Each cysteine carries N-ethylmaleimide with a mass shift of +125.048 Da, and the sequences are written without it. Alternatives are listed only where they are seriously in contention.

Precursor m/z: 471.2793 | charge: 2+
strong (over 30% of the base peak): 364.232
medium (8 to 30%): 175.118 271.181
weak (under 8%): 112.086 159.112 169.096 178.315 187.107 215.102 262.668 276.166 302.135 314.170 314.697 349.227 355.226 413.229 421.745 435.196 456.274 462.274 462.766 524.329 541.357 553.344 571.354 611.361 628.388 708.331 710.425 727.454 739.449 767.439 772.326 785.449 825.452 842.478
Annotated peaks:
- y1, 175.118
- y4, 541.357
- y4 2+, 271.181
- y5, 628.388
- y5 2+, 314.697
- y6, 727.454
- y6 2+, 364.232
- y7, 842.478
- y7 2+, 421.745
- b2, 215.102
- b3, 314.170
- b7, 767.439
- y4-NH3, 524.329
- y4-NH3 2+, 262.668
- y5-NH3, 611.361
- y6-NH3, 710.425
- y6-H2O 2+, 355.226
- y7-NH3, 825.452
- y7-NH3 2+, 413.229
- a2, 187.107
- a7, 739.449
- prec-H2O 2+, 462.274
- prec-NH3 2+, 462.766
- DVS internal, 302.135
- immonium R-NH3, 112.086
Interpretation: VDVSPLRR (99%)
Elemental formula: C40H72N14O12; Error: -1.5 ppm; Bond coverage: 5 of 7; Peptide ends: one end was not made by the enzyme; Residues whose order the peaks leave open: P5-R7

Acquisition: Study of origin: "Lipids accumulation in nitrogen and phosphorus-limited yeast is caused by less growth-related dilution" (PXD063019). Species in the dataset: Yarrowia lipolytica and Rhodotorula toruloides. Recorded for this sample: strain: IFO0880; material: cells; method: label-free data-dependent acquisition, Orbitrap Fusion Lumos. Proteins were proteolysed with trypsin. Precursors were fragmented using HCD.